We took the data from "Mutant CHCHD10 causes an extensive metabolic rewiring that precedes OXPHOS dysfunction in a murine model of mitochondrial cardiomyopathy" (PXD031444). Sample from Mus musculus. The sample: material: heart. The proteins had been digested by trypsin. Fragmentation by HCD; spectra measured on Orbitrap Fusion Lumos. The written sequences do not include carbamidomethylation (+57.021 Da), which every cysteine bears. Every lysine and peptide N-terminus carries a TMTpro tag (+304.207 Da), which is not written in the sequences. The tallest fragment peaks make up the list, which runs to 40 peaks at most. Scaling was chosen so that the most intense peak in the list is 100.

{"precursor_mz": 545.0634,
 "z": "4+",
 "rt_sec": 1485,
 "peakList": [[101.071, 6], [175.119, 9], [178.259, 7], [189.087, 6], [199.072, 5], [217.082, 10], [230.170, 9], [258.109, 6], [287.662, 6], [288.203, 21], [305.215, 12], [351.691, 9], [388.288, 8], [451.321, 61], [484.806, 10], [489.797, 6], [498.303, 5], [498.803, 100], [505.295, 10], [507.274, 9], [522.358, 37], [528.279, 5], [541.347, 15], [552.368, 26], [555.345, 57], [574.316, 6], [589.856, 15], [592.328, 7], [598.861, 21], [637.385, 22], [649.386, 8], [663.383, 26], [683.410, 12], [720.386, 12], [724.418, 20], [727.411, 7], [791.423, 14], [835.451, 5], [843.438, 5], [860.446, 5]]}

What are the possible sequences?
SDGKISEQSDAK
Probability: 99%

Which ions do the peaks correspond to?
101.071 immonium Q; 189.087 internal SE-CO; 199.072 internal SE-H2O; 217.082 internal SE; 258.109 internal EQ; 305.215 whole tag; 451.321 y1; 489.797 b4-H2O^2+; 498.803 b4^2+; 507.274 b2; 522.358 y2; 555.345 b5^2+; 589.856 b6-H2O^2+; 598.861 b6^2+; 637.385 y3; 663.383 b7^2+; 724.418 y4; 727.411 b8^2+; 835.451 y5-NH3